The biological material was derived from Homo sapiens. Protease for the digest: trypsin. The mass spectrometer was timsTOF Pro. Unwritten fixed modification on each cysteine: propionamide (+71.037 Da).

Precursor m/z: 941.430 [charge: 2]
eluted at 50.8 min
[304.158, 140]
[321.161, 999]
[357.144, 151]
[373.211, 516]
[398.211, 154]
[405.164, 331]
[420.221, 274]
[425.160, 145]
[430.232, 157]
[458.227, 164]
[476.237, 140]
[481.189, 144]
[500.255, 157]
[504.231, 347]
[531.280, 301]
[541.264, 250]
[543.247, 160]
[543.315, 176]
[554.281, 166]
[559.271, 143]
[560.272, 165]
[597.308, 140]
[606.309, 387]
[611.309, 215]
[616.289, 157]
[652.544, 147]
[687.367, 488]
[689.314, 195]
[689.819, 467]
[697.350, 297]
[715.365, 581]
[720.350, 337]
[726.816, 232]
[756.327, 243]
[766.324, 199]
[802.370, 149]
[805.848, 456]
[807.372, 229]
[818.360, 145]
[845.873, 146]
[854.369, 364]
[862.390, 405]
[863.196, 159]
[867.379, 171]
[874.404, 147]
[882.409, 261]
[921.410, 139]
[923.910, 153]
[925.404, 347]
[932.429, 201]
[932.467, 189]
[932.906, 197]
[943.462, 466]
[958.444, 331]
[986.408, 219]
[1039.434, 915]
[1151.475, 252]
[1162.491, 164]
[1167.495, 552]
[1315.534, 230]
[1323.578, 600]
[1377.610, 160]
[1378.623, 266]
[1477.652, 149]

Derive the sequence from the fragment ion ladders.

The neutral mass of the precursor (m/z 941.430, 2+) is 1880.845 Da.

y series from the C-terminal end, starting value H2O + H+ (19.018):
y2 321.161: +302.143 = a gap (could be C(+71.04) + K, in either order)
y3 420.221: +99.060 = V
y4 606.309: +186.088 = W
y5 720.350: +114.041 = N
y6 867.379: +147.029 = M(+15.99)
y8 1039.434: +172.055 = a gap (could be D + G, in either order)
y9 1167.495: +128.061 = Q
y? 1323.578: +156.083 = a gap (could be R, or G + V, in either order)
From the end of the y ladder to the whole peptide (MH+): 558.27 = an unresolved gap

The b ladder begins at 1.007 (a proton) and is read from the N-terminus:
b? 373.211: +372.204 = an unresolved gap
b? 430.232: +57.021 = G
b? 559.271: +129.039 = E
b? 616.289: +57.018 = G
b? 715.365: +99.076 = V
b? 958.444: +243.079 = a gap (could be D + Q, or E + N, in either order)
b? 1162.491: +204.047 = a gap (could be G + M(+15.99), in either order)

From b 958.444, y 1039.434 and the neutral mass: 115.02 = D
From b 958.444, y 867.379 and the neutral mass: 57.04 = G

Sequence with mass gaps: (372.204 Da)GEGVQDGM(+15.99)NWV(302.143 Da).

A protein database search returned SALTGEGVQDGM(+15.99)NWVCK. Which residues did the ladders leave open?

SALT weighs 372.201, for the gap of 372.204.
C(+71.04)K weighs 302.141, for the gap of 302.143.
The peptide's calculated mass is 1880.840 Da.

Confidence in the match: secure, 99%
Fragment annotation:
y2: 321.161
b4: 373.211
y3: 420.221
b5: 430.232
a6: 531.280
b6-H2O: 541.264
b6: 559.271
y4: 606.309
b7: 616.289
a8: 687.367
b8-H2O: 697.350
b8: 715.365
y5: 720.350
y12++: 726.816
y14++: 805.848
y15++: 862.390
y6: 867.379
parent-H2O++: 932.429
parent-NH3++: 932.906
b10: 958.444
y8: 1039.434
b12: 1162.491
y9: 1167.495
y11: 1323.578